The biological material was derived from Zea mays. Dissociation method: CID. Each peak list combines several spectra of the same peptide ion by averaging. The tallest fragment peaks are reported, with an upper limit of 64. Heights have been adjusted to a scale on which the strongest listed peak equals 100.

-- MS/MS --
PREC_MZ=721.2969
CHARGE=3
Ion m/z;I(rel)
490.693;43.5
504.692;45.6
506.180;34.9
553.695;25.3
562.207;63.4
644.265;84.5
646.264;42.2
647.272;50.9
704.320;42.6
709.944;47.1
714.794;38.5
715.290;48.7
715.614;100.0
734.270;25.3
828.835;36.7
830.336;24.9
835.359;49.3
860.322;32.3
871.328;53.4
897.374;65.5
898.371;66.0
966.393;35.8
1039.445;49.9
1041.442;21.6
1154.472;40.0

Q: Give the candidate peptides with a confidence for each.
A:
  C(+57.02)AHHNNHHDGFMNFMHR, probability 0.99

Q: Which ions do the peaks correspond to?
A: 504.692 -> b(8)²⁺ | 506.180 -> b(4) | 553.695 -> b(9)-NH3²⁺ | 562.207 -> b(9)²⁺ | 644.265 -> y(15)³⁺ | 646.264 -> y(10)²⁺ | 704.320 -> y(5) | 714.794 -> y(11)²⁺ | 715.290 -> p-H2O³⁺ | 715.614 -> p-NH3³⁺ | 734.270 -> b(6) | 828.835 -> y(13)²⁺ | 835.359 -> y(6) | 860.322 -> b(14)²⁺ | 871.328 -> b(7) | 897.374 -> y(14)²⁺ | 1039.445 -> y(8) | 1154.472 -> y(9)